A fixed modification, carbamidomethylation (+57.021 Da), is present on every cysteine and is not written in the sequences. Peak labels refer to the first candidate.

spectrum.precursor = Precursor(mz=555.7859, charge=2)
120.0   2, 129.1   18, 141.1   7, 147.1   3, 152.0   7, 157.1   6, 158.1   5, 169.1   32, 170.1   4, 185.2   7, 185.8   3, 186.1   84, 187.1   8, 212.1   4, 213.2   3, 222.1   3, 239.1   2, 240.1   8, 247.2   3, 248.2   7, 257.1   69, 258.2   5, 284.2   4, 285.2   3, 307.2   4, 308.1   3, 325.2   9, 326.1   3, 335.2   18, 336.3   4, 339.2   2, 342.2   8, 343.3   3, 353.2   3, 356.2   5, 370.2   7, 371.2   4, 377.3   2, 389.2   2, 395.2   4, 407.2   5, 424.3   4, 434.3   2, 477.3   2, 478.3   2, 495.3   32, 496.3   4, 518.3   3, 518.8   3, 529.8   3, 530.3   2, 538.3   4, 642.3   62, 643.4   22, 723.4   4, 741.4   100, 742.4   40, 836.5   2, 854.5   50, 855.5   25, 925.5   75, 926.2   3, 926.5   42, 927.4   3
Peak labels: 120.0 is imm. F; 129.1 is y1-H2O; 147.1 is y1; 169.1 is b2-NH3; 186.1 is b2; 239.1 is b3-H2O; 240.1 is b3-NH3; 248.2 is y2; 257.1 is b3; 335.2 is y3; 342.2 is a4; 353.2 is b4-NH3; 370.2 is b4; 477.3 is y4-H2O; 478.3 is y4-NH3; 495.3 is y4; 496.3 is y4 isotope; 642.3 is y5; 643.4 is y5 isotope; 723.4 is y6-H2O; 741.4 is y6; 742.4 is y6 isotope; 836.5 is y7-H2O; 854.5 is y7; 855.5 is y7 isotope; 925.5 is y8
Best candidate: GQAIVFCSTK (prob. 99%)
Mods: only the fixed ones | Molecular formula: C48H79N13O15S | Intensity explained: 78% | Bond coverage: 8 of 9 | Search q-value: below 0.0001 | Measured neutral mass: 1109.557 Da | Residues the ladder does not order: G1-Q2

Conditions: Derived from Nitrosopumilus maritimus SCM1. Proteolytic enzyme: trypsin. Measurements were performed with Orbitrap Fusion as the instrument. Fragment masses are of low resolution, good to about 0.5 m/z.